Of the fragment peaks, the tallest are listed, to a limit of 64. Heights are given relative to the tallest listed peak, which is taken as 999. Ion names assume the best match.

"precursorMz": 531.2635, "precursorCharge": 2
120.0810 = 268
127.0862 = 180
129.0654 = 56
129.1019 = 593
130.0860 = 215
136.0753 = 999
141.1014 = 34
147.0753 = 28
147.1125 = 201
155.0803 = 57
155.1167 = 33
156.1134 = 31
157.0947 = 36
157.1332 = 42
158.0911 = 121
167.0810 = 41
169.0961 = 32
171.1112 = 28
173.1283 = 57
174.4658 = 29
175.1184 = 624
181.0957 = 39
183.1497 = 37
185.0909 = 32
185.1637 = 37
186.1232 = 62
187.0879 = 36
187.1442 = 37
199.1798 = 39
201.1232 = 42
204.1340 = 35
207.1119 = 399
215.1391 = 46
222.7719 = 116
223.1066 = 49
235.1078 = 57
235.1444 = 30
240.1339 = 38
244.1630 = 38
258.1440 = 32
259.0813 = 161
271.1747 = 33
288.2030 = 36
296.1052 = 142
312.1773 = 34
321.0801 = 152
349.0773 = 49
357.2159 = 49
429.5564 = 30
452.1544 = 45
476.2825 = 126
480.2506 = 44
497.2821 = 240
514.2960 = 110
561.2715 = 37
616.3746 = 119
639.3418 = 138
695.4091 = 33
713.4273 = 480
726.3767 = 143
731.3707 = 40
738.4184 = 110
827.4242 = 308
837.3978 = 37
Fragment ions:
- y1, 175.1184
- y2, 288.2030
- y4, 476.2825
- y5, 639.3418
- y6, 726.3767
- y7, 827.4242
- b2, 235.1078
- y1-NH3, 158.0911
- y2-NH3, 271.1747
- a2, 207.1119
- immonium Y, 136.0753
Sequences that fit:
- AYTSYSTLR [0.99]
Precursor mass error: -6.1 ppm | Explained intensity: 39% | From protein: Zinc finger protein s11-6 (Zfp617, Q9Z2X6) | Neutral mass: 1060.512 Da | Order taken from the database: A1-Y2, S6-T7

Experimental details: Sampled organism(s): Mus musculus. Sample details: material: male germ cells; fraction: fraction 3. Proteolysis: trypsin. Fragment spectra were generated by HCD and measured on Q Exactive HF.